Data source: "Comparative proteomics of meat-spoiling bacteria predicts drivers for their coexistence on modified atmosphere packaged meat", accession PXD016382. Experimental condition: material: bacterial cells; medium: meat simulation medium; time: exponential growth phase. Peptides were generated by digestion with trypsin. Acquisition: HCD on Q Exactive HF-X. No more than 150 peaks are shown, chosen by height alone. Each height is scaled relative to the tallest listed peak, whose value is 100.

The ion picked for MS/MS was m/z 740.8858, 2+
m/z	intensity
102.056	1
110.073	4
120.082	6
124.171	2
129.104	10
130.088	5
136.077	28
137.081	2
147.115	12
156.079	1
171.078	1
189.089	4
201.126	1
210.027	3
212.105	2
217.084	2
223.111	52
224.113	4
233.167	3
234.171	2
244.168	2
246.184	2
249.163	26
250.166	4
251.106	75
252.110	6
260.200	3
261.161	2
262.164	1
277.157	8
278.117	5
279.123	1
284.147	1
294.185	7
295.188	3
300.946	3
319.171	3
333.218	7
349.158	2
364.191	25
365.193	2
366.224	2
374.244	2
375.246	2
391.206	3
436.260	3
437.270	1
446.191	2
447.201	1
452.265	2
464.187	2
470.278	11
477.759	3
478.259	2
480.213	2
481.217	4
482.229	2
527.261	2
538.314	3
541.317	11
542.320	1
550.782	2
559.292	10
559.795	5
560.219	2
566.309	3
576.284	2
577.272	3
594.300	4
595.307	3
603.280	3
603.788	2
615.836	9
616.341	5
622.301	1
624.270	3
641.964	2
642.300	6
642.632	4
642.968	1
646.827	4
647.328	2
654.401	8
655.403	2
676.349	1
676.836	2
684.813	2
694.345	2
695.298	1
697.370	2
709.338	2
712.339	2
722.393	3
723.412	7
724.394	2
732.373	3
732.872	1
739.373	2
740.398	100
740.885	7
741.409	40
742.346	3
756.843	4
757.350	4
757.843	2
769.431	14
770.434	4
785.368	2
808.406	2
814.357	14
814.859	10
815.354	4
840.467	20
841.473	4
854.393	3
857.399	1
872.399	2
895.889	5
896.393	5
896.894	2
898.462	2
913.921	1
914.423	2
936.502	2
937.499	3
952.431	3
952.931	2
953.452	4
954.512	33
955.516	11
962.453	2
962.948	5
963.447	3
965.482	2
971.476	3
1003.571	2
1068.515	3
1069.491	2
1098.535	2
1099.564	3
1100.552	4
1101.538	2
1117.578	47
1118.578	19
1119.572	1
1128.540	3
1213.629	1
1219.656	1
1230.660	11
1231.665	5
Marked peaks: 147.115 (y1 +K), 246.184 (y2 +V), 333.218 (y3 +S), 470.278 (y4 +H), 541.317 (y5 +A), 654.401 (y6 +I), 769.431 (y7 +D), 840.467 (y8 +A), 954.512 (y9 +N), 477.759 (y9++), 1117.578 (y10 +Y), 559.292 (y10++), 1230.660 (y11 +I), 615.836 (y11++), 697.370 (y12++ +Y), 251.106 (b2 +SY), 364.191 (b3 +I), 527.261 (b4 +Y), 712.339 (b6 +NA), 129.104 (y1-H2O), 130.088 (y1-NH3), 452.265 (y4-H2O), 936.502 (y9-H2O), 1099.564 (y10-H2O), 1100.552 (y10-NH3), 550.782 (y10-NH3++), 1213.629 (y11-NH3), 624.270 (b5-NH3), 223.111 (a2), 732.373 (precursor-NH3++), 740.885 (precursor++), 249.163 (internal YI-CO), 277.157 (internal YI), 278.117 (internal YN), 349.158 (internal YNA), 391.206 (internal IYN), 464.187 (internal YNAD), 110.073 (Imm-H), 136.077 (Imm-Y), 137.081 (Imm-Y M+1), 224.113 (a2 M+1), 250.166 (internal YI-CO M+1), 252.110 (b2 M+1), 279.123 (internal YN M+1), 365.193 (b3 M+1), 478.259 (y9++ M+1), 542.320 (y5 M+1), 559.795 (y10++ M+1), 616.341 (y11++ M+1), 655.403 (y6 M+1), 732.872 (precursor-NH3++ M+1), 770.434 (y7 M+1), 841.473 (y8 M+1), 955.516 (y9 M+1), 1118.578 (y10 M+1), 1119.572 (y10 M+2), 1231.665 (y11 M+1)
First choice: SYIYNADIAHSVK (near certain, 99%)
PTMs: none
Formula: C67H101N17O21
Error: +14.3 ppm
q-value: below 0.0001
Protein: Class I SAM-dependent methyltransferase (KII88_06175, A0AB35G0I6)
Location: 386-398
Observed mass: 1479.757 Da
Stretches of unproven order: none